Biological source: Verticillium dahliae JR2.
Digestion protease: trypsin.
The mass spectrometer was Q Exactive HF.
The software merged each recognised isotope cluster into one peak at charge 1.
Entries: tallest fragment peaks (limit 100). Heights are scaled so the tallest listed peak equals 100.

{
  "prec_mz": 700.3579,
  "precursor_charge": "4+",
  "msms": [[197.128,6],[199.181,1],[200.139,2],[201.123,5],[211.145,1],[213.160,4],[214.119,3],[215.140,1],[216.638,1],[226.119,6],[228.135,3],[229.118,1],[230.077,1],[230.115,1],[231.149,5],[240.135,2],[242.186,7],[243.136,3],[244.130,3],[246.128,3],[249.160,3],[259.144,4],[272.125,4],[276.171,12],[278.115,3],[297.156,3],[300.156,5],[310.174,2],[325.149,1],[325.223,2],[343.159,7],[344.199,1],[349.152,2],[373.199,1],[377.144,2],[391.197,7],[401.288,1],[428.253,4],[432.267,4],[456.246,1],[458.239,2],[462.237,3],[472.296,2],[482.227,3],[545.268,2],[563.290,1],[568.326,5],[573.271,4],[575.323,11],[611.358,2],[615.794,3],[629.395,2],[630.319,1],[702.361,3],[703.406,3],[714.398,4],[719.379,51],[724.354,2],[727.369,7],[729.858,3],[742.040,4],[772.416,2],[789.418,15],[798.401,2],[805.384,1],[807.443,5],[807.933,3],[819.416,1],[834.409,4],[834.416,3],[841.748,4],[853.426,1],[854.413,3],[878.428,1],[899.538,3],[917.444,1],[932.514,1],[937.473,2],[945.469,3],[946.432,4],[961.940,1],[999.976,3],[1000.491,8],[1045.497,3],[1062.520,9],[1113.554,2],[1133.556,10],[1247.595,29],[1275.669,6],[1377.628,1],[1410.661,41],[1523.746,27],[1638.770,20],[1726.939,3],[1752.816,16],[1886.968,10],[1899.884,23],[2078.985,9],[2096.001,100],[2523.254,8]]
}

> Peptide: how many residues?
24 residues in total.

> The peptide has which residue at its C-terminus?
R = arginine.

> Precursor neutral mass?
The expression (m/z − 1.00728) × 4 evaluates to 2797.402 Da.

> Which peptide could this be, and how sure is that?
{"FKDALKPVFNDLYNAVEDGTETRR": "high"}

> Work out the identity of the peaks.
internal-PV 197.128, internal-DL-CO 201.123, y3 2+ 216.638, internal-DL 229.118, internal-ND 230.077, internal-LK 242.186, internal-KD 244.130, b2-NH3 259.144, b2 276.171, internal-YN 278.115, internal-DAL 300.156, internal-KPV 325.223, internal-NDL 343.159, internal-PVF 344.199, internal-YNA 349.152, internal-FND 377.144, b3 391.197, internal-KDAL 428.253, y3 432.267, internal-PVFN 458.239, b4 462.237, y8 2+ 482.227, internal-PVFND 573.271, b5 575.323, y11-NH3 2+ 615.794, y6-NH3 702.361, b6 703.406, y6 719.379, y19 3+ 742.040, y7 834.409, y22 3+ 841.748, b8 899.538, y8-NH3 946.432, y17 2+ 999.976, y9-NH3 1045.497, y9 1062.520, y10 1133.556, y11 1247.595, b11 1275.669, y12 1410.661, y13 1523.746, y14 1638.770, y15 1752.816, y16 1899.884, y18-NH3 2078.985, y18 2096.001, y22 2523.254

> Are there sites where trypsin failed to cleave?
2, C-terminal to K2 and R23.

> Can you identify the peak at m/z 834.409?
The ion observed at m/z 834.409 is y7. It represents the last 7 residues (DGTETRR), charge 1+.